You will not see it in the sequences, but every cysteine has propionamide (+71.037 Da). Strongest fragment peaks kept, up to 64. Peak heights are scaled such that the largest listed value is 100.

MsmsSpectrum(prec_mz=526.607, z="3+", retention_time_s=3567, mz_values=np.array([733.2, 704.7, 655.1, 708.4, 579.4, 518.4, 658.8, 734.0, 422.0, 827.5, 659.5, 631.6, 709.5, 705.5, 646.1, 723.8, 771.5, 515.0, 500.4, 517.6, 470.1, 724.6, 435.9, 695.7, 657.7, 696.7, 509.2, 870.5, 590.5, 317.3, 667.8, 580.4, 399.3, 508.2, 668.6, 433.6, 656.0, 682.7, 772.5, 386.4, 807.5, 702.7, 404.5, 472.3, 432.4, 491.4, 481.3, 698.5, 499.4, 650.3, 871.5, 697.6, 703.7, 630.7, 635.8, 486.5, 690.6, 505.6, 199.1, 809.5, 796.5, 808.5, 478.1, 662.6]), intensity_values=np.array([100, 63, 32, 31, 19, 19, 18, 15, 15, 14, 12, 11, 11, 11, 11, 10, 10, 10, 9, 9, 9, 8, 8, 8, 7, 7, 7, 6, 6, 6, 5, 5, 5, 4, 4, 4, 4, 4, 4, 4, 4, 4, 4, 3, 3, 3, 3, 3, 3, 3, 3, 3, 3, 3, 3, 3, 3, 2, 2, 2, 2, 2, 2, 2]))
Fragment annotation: 317.3 [y3], 432.4 [y4], 579.4 [y5], 708.4 [y6], 807.5 [y7], 404.5 [y7^2], 590.5 [y10^2], 655.1 [y11^2], 704.7 [y12^2], 470.1 [y12^3], 733.2 [y13^2], 399.3 [b4], 771.5 [b7], 386.4 [b7^2], 870.5 [b8], 435.9 [b8^2], 500.4 [b9^2], 631.6 [b11^2], 646.1 [y11-18^2], 580.4 [y5 M+1], 709.5 [y6 M+1], 772.5 [b7 M+1], 808.5 [y7 M+1], 871.5 [b8 M+1]
Ranked matches: {"LGVEKDEVEFDGIK": "99%"}
Modifications: none; Calculated monoisotopic mass: 1576.7985 Da; Bond coverage: 9 of 13; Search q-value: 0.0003; Protein match: Xanthine dehydrogenase subunit XdhD,molybdopterin-binding (XdhD, Q188G6); Position in protein: 558-571; Species: Clostridioides difficile; Residues the ladder does not order: K5-E7, G12-K14

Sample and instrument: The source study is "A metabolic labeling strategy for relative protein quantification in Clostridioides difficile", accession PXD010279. The specimen is from Clostridioides difficile 630. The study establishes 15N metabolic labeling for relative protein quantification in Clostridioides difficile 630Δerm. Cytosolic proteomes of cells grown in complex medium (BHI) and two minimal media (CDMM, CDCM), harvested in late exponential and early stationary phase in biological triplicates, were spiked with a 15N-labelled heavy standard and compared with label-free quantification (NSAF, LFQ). The sample: strain: 630Δerm; material: cells; extract: cytosolic protein fraction; medium: brain heart infusion (BHI) complex medium; time: late exponential phase; internal standard: 15N-labelled cells grown on 15N-CDCM. For digestion, trypsin was used. Fragmentation: CID; instrument: LTQ Orbitrap Velos. MS2 resolution: low (0.5 m/z tolerance).